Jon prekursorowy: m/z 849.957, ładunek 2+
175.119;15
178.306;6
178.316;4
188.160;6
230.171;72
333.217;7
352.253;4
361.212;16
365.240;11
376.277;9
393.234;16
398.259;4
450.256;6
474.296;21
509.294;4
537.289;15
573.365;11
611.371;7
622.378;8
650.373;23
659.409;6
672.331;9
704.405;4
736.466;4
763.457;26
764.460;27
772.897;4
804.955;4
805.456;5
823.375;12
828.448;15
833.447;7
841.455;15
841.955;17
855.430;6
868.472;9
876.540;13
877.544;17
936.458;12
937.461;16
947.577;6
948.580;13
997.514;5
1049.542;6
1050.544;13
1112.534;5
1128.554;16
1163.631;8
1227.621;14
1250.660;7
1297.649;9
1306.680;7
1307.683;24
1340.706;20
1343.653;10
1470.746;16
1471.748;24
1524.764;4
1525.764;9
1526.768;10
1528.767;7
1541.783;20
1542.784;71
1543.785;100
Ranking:
1) [TMT6plex]-YGSLIIATGC[Carbamidomethyl]TASR, 99%
Modifications: a TMT 6/10/11-plex tag on the N-terminus and carbamidomethylation on C10; Molecular formula: C70[13C]4H124N19[15N]O23S; Cleavages seen: 8 of 13
Fragment annotation:
175.119;15 "y1"
178.306;6 "unknown"
178.316;4 "unknown"
188.160;6 "unknown"
230.171;72 "tag ion"
333.217;7 "unknown"
352.253;4 "unknown"
361.212;16 "unknown"
365.240;11 "a1"
376.277;9 "unknown"
393.234;16 "b1"
398.259;4 "unknown"
450.256;6 "b2"
474.296;21 "unknown"
509.294;4 "a3"
537.289;15 "b3"
573.365;11 "unknown"
611.371;7 "unknown"
622.378;8 "a4"
650.373;23 "b4"
659.409;6 "unknown"
672.331;9 "unknown"
704.405;4 "unknown"
736.466;4 "unknown"
763.457;26 "b5"
764.460;27 "unknown"
772.897;4 "unknown"
804.955;4 "unknown"
805.456;5 "unknown"
823.375;12 "y8"
828.448;15 "unknown"
833.447;7 "unknown"
841.455;15 "unknown"
841.955;17 "unknown"
855.430;6 "unknown"
868.472;9 "unknown"
876.540;13 "b6"
877.544;17 "unknown"
936.458;12 "y9"
937.461;16 "unknown"
947.577;6 "b7"
948.580;13 "unknown"
997.514;5 "unknown"
1049.542;6 "y10"
1050.544;13 "unknown"
1112.534;5 "unknown"
1128.554;16 "unknown"
1163.631;8 "unknown"
1227.621;14 "unknown"
1250.660;7 "unknown"
1297.649;9 "unknown"
1306.680;7 "y13"
1307.683;24 "unknown"
1340.706;20 "unknown"
1343.653;10 "unknown"
1470.746;16 "unknown"
1471.748;24 "unknown"
1524.764;4 "unknown"
1525.764;9 "unknown"
1526.768;10 "unknown"
1528.767;7 "unknown"
1541.783;20 "unknown"
1542.784;71 "unknown"
1543.785;100 "unknown"

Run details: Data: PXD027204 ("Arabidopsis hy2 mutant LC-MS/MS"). Sample from Arabidopsis thaliana. Conditions of this sample: strain: Col-4; material: seedlings; genotype: wild type; medium: half-strength Murashige and Skoog, 1% sucrose, agar; fraction: 5. The protease used was trypsin. MS2 spectra: HCD, acquired on Orbitrap Fusion Lumos.